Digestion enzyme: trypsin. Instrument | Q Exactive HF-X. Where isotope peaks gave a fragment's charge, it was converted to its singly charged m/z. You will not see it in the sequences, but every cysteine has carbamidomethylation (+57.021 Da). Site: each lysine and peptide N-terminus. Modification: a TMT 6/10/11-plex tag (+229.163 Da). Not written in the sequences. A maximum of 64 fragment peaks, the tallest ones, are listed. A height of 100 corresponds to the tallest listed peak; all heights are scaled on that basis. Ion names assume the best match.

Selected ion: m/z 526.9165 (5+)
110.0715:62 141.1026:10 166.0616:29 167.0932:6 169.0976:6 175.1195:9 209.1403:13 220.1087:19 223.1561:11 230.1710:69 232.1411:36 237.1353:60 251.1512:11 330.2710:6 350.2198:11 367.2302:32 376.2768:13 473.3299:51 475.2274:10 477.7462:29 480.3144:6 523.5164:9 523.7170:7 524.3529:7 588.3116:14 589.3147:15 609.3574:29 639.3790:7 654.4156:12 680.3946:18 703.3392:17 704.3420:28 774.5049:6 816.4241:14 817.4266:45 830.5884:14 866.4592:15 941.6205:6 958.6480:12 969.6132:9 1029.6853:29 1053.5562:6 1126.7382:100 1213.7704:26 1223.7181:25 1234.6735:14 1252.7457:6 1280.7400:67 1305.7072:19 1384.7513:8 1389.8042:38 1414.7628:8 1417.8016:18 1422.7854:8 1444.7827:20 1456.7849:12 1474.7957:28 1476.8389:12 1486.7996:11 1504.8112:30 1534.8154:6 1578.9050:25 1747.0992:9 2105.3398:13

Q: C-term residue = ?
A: It is lysine (K).

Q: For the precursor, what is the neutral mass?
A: 2629.546 Da = 5 × (m/z − 1.00728).

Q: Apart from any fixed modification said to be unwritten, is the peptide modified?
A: No modifications to list.

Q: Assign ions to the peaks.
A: 376.2768 y1, 473.3299 y2, 830.5884 y3, 958.6480 y4, 1029.6853 y5, 1126.7382 y6, 1213.7704 y7, 367.2302 b1, 480.3144 b2, 609.3574 b3, 680.3946 b4, 866.4592 b6, 1223.7181 b7, 1280.7400 b8, 1417.8016 b9, 941.6205 y4-NH3, 1747.0992 y10-H2O, 1252.7457 a8, 1389.8042 a9, 523.5164 precursor-NH3 5+, 141.1026 internal PA-CO, 169.0976 internal PA, 639.3790 internal KGHS, 654.4156 internal PAQK, 110.0715 immonium H, 230.1710 intact tag, 523.7170 precursor-NH3 5+ isotope

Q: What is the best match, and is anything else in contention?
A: HLEAADKGHSPAQKPK, secure, 99%